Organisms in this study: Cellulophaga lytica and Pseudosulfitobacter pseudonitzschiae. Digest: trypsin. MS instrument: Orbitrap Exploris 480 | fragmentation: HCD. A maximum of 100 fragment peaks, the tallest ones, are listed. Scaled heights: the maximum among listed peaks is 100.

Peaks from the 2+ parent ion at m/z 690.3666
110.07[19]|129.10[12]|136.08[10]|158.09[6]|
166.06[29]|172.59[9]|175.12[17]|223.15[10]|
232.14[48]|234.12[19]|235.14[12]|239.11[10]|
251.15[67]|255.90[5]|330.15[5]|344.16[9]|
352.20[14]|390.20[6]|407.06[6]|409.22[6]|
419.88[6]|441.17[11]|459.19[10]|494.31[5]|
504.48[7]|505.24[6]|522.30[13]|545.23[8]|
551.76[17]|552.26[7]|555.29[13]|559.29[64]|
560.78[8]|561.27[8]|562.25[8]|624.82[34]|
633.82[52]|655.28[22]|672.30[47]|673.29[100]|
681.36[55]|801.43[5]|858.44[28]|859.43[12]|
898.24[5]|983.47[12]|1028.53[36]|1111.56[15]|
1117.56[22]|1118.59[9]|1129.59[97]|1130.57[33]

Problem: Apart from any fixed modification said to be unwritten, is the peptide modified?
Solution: No, there is none to report.

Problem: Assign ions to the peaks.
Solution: 858.44: y8 | 1028.53: y10 +GI | 1129.59: y11 +T | 633.82: y12^2 +H | 251.15: b2 +IH | 352.20: b3 +T | 409.22: b4 +G | 522.30: b5 +I | 983.47: b10 | 560.78: b11^2 +H | 129.10: y1-H2O | 1111.56: y11-H2O | 624.82: y12-H2O^2 | 551.76: b11-H2O^2 | 223.15: a2 | 494.31: a5 | 681.36: precursor-H2O^2 | 239.11: HT internal | 110.07: immonium H | 561.27: b11^2 isotope

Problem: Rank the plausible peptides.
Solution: IHTGIGTSESHIK - confident, 99%

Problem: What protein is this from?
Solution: 2-isopropylmalate synthase (Celly_2672, F0RAC6, Cellulophaga lytica), residues 97 to 109.

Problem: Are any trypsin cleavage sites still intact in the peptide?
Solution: None present.

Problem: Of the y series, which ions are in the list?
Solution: y8, y10, y11 and y12.

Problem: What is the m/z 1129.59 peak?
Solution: m/z 1129.59 = y11; the last 11 residues (TGIGTSESHIK), charge 1+.